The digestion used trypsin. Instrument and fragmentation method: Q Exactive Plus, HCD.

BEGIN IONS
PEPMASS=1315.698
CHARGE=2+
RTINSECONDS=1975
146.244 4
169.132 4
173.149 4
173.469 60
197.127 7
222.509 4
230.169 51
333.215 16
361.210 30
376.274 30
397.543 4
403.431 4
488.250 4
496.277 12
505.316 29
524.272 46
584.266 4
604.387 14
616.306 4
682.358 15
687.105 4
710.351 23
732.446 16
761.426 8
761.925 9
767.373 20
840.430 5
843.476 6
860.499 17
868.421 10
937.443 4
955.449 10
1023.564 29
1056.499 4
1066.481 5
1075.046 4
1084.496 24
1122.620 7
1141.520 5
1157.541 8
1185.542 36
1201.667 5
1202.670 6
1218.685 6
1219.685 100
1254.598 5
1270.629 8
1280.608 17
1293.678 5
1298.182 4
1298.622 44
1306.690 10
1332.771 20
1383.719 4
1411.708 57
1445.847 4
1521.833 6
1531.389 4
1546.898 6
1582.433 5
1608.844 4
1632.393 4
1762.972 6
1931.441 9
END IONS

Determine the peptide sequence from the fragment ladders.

Precursor m/z 1315.698 at 2+ works out to 2629.381 Da neutral mass.

Start at 19.018 (water plus a proton) and follow the y series from the C-terminus:
y1 376.274: +357.256 = K(+229.16)
y2 505.316: +129.042 = E
y3 604.387: +99.071 = V
y4 732.446: +128.059 = Q
y5 860.499: +128.053 = Q
y6 1023.564: +163.065 = Y
y8 1219.685: +196.121 = a gap that may be P + V (this step gives no order)
y9 1332.771: +113.086 = L/I
y10 1445.847: +113.076 = L/I
y11 1546.898: +101.051 = T
y13 1762.972: +216.074 = a gap that may be D + T, or E + S (this step gives no order)
The whole peptide (MH+) lies 867.42 above the last y ion, matching a gap of unknown composition

From the N-terminus, the b series, with one proton (1.007) as its origin:
b1 361.210: +360.203 = M with the terminal +229.16
b2 524.272: +163.062 = Y
b3 710.351: +186.079 = W
b4 767.373: +57.022 = G
b5 868.421: +101.048 = T
b6 955.449: +87.028 = S
b7 1084.496: +129.047 = E
b8 1185.542: +101.046 = T
b9 1298.622: +113.080 = L/I
b10 1411.708: +113.086 = L/I

That gives [+229.1629]-MYWGTSETLL<gap 196.121>YQQVEK[+229.1629]; these steps do not settle the rest. Any L could be I.

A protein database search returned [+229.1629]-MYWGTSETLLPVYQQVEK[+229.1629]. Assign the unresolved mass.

Gap 196.121 -> PV (196.121)
The whole peptide comes to 2629.387 Da, against 2629.381 measured.

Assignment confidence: firm, 99%
Fragment assignments: 169.132 [internal PV-28], 197.127 [internal PV], 230.169 [tag ion], 333.215 [a1], 361.210 [b1], 376.274 [y1], 488.250 [internal PVYQ], 496.277 [a2], 505.316 [y2], 524.272 [b2], 604.387 [y3], 616.306 [internal PVYQQ], 682.358 [a3], 710.351 [b3], 732.446 [y4], 767.373 [b4], 840.430 [a5], 843.476 [y5-17], 860.499 [y5], 868.421 [b5], 937.443 [b6-18], 955.449 [b6], 1023.564 [y6], 1056.499 [a7], 1066.481 [b7-18], 1084.496 [b7], 1157.541 [a8], 1185.542 [b8], 1201.667 [y8-18], 1202.670 [y8-17], 1219.685 [y8], 1270.629 [a9], 1280.608 [b9-18], 1298.622 [b9], 1306.690 [parent-18^2+], 1332.771 [y9], 1383.719 [a10], 1411.708 [b10], 1445.847 [y10], 1546.898 [y11], 1762.972 [y13]